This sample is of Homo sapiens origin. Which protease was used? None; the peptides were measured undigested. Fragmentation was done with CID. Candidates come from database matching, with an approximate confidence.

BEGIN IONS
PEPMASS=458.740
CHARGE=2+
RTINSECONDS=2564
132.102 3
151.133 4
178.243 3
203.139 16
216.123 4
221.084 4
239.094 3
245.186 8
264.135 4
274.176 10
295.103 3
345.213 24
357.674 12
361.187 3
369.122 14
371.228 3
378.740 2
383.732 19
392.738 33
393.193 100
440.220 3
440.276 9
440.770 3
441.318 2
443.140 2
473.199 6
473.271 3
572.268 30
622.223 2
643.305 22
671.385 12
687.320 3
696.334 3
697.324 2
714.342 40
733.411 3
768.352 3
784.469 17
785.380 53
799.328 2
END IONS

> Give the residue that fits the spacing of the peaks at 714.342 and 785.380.
A difference of 71.038 is observed; it matches alanine (A), residue mass 71.037.

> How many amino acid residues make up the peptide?
It has 9 residues.

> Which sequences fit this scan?
TQNEVAAAL
Match probability: 98%

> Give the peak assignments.
132.102 y1 | 203.139 y2 | 274.176 y3 | 345.213 y4 | 473.199 b4 | 572.268 b5 | 643.305 b6 | 696.334 b7-H2O | 714.342 b7 | 768.352 b8-NH3 | 785.380 b8

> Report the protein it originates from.
S-adenosylhomocysteine hydrolase-like protein 1 (AHCYL1, O43865), residues 182 to 190.

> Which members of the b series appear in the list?
b4, b5, b6, b7 and b8.